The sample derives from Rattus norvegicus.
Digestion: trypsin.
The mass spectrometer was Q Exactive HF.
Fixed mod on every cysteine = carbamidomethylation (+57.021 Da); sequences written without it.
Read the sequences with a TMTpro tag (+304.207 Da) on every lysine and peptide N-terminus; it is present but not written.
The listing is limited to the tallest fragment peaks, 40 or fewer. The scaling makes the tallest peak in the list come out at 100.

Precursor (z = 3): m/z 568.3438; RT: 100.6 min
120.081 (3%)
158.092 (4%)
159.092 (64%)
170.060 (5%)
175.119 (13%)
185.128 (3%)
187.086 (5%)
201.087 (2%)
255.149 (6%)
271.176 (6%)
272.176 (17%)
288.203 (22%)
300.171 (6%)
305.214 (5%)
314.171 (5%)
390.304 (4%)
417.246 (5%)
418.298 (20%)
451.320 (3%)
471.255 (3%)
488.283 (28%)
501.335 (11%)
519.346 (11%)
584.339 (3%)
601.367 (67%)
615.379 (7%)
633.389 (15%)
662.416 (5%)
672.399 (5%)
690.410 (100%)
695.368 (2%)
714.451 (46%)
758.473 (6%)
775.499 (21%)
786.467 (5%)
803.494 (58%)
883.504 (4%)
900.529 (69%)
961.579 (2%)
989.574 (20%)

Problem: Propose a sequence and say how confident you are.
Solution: LTNGIWILAELR
Estimated confidence: 0.99

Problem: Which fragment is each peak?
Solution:
158.092  y1-NH3
159.092  W immonium
175.119  y1
185.128  int. LA
201.087  int. AE
271.176  y2-NH3
272.176  int. IW-CO
288.203  y2
300.171  int. IW
305.214  tag ion
314.171  int. LAE
390.304  a1
417.246  y3
418.298  b1
471.255  y4-NH3
488.283  y4
501.335  b2-H2O
519.346  b2
584.339  y5-NH3
601.367  y5
615.379  b3-H2O
633.389  b3
662.416  a4
672.399  b4-H2O
690.410  b4
714.451  y6
775.499  a5
786.467  b5-NH3
803.494  b5
883.504  y7-NH3
900.529  y7
961.579  a6
989.574  b6

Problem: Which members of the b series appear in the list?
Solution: b1, b2, b3, b4, b5 and b6.

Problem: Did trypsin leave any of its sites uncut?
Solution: No missed sites.